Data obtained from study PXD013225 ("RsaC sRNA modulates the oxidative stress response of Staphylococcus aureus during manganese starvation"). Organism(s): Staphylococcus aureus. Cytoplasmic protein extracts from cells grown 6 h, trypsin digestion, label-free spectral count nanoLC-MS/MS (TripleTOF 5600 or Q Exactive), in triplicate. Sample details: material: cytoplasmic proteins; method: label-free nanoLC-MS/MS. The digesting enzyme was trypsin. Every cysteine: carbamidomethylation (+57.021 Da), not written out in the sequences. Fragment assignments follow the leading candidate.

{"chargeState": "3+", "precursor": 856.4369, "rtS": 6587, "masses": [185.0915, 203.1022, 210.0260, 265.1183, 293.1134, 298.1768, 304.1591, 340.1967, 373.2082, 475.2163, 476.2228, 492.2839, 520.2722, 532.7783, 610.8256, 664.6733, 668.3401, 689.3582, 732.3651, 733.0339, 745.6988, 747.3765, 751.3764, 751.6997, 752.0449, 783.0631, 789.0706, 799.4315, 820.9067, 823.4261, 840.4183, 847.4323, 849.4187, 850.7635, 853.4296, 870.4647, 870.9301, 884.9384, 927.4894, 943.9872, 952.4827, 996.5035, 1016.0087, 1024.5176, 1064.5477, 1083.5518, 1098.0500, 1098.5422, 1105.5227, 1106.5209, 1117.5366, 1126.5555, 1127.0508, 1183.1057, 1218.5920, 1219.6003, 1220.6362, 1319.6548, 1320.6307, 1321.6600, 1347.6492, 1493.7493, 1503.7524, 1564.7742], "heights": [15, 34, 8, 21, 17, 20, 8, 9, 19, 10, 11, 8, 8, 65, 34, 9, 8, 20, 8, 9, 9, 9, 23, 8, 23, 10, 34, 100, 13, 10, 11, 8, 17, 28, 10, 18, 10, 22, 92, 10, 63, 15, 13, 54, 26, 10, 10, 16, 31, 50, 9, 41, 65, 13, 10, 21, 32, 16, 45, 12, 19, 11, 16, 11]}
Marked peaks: [(185.0915, "b2-H2O+"), (203.1022, "b2+"), (298.1768, "b3-H2O+"), (304.1591, "y2+"), (340.1967, "int(PNK)"), (373.2082, "b4+"), (492.2839, "a5+"), (520.2722, "b5+"), (532.7783, "y10++"), (610.8256, "y12++"), (668.3401, "y13++"), (747.3765, "y15++"), (751.3764, "y23+++"), (789.0706, "y24+++"), (799.4315, "y7+"), (820.9067, "b17++"), (840.4183, "b18-H2O++"), (849.4187, "b18++"), (850.7635, "parent-NH3+++"), (853.4296, "y8-NH3+"), (870.4647, "y8+"), (884.9384, "b19++"), (927.4894, "y9+"), (943.9872, "y19-NH3++"), (952.4827, "y19++"), (1016.0087, "y21-NH3++"), (1024.5176, "y21++"), (1064.5477, "y10+"), (1098.0500, "y22++"), (1098.5422, "y22++ iso1"), (1117.5366, "y23-H2O++"), (1126.5555, "y23++"), (1127.0508, "y23++ iso1"), (1183.1057, "y24++"), (1220.6362, "y12+"), (1319.6548, "a14+"), (1347.6492, "b14+"), (1493.7493, "y15+"), (1503.7524, "b16+"), (1564.7742, "y16+")]
Putative peptide: TTIGFGSPNKAGTN(deam)GVHGAPLGEVER, very high, 99%
Modified residues: deamidation on N14
Share of listed intensity explained: 73%
Protein match: Transketolase (tkt, P66962)
Taxon: Staphylococcus aureus
Precursor neutral mass: 2566.289 Da
Residues the ladder does not order: G6-S7, P8-K10, G12-T13, G15-V16, P20-V24, E25-R26